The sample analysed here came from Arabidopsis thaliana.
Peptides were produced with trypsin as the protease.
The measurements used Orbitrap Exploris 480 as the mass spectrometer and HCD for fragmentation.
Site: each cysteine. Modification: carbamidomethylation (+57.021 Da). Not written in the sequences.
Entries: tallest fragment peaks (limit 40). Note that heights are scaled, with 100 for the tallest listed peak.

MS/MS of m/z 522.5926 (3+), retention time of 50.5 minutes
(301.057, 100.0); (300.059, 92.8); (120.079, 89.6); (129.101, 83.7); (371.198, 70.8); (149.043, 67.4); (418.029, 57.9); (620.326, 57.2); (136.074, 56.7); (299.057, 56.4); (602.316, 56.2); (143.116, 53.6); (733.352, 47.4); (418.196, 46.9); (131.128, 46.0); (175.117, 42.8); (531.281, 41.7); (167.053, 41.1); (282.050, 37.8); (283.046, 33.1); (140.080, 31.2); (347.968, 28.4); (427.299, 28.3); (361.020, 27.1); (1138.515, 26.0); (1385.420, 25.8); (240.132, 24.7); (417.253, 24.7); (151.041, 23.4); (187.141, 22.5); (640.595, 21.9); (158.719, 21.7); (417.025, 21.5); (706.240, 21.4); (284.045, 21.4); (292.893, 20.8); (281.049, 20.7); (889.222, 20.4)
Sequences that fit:
* AVEKEFEMALQDR (prob. 0.99)
Modifications: none; Theoretical neutral mass: 1564.7555 Da; Mass error: +0.3 ppm; Bond coverage: 6 of 12; Residues the ladder does not order: A1-K4, E5-E7, Q11-D12
Peak assignments:
| m/z | ion |
|---|---|
| 120.079 | immonium F |
| 143.116 | a_2+ |
| 175.117 | y_1+ |
| 418.196 | y_3+ |
| 531.281 | y_4+ |
| 602.316 | y_5+ |
| 733.352 | y_6+ |
| 1138.515 | y_9+ |